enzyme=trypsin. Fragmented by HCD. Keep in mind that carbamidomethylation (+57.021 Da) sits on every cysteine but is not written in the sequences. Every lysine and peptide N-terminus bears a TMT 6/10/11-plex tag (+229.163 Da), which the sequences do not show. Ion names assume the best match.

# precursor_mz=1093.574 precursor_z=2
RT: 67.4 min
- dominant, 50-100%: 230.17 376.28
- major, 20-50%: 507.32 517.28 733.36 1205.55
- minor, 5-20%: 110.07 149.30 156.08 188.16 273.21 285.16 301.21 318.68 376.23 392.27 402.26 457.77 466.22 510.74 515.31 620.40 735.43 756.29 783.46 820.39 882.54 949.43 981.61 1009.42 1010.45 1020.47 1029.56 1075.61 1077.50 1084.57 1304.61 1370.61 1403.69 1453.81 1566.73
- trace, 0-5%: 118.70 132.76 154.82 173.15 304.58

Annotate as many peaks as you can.
- whole tag, 230.17
- a1, 273.21
- internal-GQV, 285.16
- b1, 301.21
- y1, 376.28
- b2, 402.26
- y2, 507.32
- b3, 517.28
- y3, 620.40
- b5, 733.36
- y4, 783.46
- b6, 820.39
- y5, 882.54
- b7, 949.43
- y6, 981.61
- b8, 1020.47
- b9, 1077.50
- p-H2O^2+, 1084.57
- b10, 1205.55
- b11, 1304.61
- b12, 1403.69
- y11, 1453.81
- b13, 1566.73

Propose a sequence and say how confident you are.
1. ATDTDSEAGQVVYIMK (confidence 99%)